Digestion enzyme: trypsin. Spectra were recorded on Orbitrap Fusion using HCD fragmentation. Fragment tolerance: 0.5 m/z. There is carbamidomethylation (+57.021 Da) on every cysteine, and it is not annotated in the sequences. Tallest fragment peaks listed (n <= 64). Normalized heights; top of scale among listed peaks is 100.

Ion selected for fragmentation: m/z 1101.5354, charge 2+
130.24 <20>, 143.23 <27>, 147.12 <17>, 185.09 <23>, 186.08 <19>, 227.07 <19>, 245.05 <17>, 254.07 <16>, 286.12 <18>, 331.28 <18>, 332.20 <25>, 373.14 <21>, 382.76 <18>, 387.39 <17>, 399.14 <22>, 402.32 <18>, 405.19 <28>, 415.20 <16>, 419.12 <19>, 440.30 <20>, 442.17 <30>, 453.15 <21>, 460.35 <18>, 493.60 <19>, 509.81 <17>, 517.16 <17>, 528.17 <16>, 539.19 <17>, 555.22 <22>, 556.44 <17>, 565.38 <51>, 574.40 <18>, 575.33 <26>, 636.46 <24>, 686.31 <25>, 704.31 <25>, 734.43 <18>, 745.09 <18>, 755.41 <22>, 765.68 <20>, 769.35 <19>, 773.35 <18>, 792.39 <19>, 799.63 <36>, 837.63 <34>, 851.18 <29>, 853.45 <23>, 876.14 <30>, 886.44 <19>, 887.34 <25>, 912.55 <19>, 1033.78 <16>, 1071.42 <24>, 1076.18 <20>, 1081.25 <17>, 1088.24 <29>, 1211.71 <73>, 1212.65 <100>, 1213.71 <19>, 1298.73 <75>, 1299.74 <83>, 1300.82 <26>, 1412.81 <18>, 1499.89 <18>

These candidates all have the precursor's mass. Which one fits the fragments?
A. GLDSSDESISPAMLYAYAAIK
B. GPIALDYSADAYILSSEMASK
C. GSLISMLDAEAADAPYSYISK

A: GLDSSDESISPAMLYAYAAIK. b and y ions that find a matching peak: 15 for A, 3 for B and 3 for C.

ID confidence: 0.99
Assignments: 147.12 is y1 | 331.28 is y3 | 402.32 is y4 | 565.38 is y5 | 636.46 is y6 | 799.63 is y7 | 912.55 is y8 | 1211.71 is y11 | 1298.73 is y12 | 286.12 is b3 | 373.14 is b4 | 460.35 is b5 | 575.33 is b6 | 704.31 is b7 | 442.17 is b5-H2O | 686.31 is b7-H2O | 773.35 is b8-H2O | 886.44 is b9-H2O | 143.23 is a2